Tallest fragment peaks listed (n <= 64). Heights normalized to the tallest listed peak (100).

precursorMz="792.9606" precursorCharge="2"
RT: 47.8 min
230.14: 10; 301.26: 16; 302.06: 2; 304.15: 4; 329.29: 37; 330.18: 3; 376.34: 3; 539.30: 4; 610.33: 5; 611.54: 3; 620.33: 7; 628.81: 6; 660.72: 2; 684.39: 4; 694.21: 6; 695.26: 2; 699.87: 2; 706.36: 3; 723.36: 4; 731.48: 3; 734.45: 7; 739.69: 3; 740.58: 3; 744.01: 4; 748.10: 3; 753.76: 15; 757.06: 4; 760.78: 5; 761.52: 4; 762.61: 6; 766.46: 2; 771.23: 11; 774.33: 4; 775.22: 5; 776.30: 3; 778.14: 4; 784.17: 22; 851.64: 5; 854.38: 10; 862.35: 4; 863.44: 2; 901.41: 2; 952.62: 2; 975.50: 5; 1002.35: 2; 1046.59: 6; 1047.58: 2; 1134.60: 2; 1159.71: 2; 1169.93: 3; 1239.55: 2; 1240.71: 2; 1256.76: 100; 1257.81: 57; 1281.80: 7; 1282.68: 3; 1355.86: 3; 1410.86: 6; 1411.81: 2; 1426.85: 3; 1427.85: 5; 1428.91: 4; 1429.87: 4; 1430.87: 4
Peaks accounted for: 301.26 = a_1+, 304.15 = y_2+, 329.29 = b_1+, 539.30 = b_3+, 610.33 = b_4+, 734.45 = y_6+, 784.17 = prec-H2O++, 851.64 = b_6+, 952.62 = b_7+, 975.50 = y_8+, 1046.59 = y_9+, 1047.58 = y_9+ isotope, 1159.71 = y_10+, 1256.76 = y_11+, 1257.81 = y_11+ isotope, 1281.80 = b_10+, 1282.68 = b_10+ isotope, 1410.86 = b_11+, 1411.81 = b_11+ isotope
Match: (tmt)-VPLALQTSIEER - 99%
Chemical formula: C67[13C]4H122N17[15N]O22
Calculated mass: 1583.9086 Da
Precursor mass error: -1.2 ppm
Share of listed intensity explained: 61%
Protein: DEP domain-containing protein 1B (DEPDC1B, Q8WUY9)
Residues whose order the peaks leave open: L5-Q6, S8-E10

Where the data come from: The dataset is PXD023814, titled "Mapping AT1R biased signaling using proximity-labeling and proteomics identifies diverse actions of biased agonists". Taxon: Homo sapiens. Sample conditions: material: cells (streptavidin-enriched proximity-labeled proteins); genotype: doxycycline-inducible AT1R-APEX overexpression; extract: biotin-streptavidin enrichment; method: TMT multiplexed labeling, Orbitrap. Digested with trypsin. The spectra were recorded with CID fragmentation. Low-resolution MS/MS; allow 0.5 m/z on fragment masses.